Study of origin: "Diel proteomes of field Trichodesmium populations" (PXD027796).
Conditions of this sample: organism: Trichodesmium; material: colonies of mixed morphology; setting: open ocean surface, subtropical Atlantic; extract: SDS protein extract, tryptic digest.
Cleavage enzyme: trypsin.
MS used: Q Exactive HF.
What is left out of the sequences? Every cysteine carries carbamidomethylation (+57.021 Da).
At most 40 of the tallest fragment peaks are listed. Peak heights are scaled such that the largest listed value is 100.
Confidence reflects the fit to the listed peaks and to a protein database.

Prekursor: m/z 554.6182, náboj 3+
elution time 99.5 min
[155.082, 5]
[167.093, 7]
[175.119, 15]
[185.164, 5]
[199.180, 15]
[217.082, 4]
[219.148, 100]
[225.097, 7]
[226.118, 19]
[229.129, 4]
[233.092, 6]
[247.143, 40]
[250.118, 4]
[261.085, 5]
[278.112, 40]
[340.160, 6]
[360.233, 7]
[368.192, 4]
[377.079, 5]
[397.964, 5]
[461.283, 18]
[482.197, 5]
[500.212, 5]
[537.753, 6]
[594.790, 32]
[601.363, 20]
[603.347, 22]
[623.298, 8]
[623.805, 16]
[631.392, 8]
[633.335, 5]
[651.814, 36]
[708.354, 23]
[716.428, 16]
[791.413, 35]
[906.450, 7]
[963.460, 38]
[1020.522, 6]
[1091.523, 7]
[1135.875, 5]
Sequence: FVIGGPQGDCGLTGRK
P(correct): 99%
Chemical formula: C71H116N22O22S
Calculated monoisotopic mass: 1660.8355 Da
Intensity explained: 64%
Cleavages seen: 10 of 15
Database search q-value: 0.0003
Neutral mass: 1660.833 Da
Residues the ladder does not order: F1-V2, G11-L12, T13-K16
Fragment matches: 155.082 = GP internal | 219.148 = a2 | 226.118 = PQ internal | 229.129 = b2-H2O | 247.143 = b2 | 340.160 = GGPQ internal | 360.233 = b3 | 461.283 = y4 | 537.753 = y10-NH3 2+ | 594.790 = y11 2+ | 623.298 = y12 2+ | 631.392 = y6 | 651.814 = y13 2+ | 708.354 = y14 2+ | 791.413 = y7 | 906.450 = y8 | 963.460 = y9 | 1091.523 = y10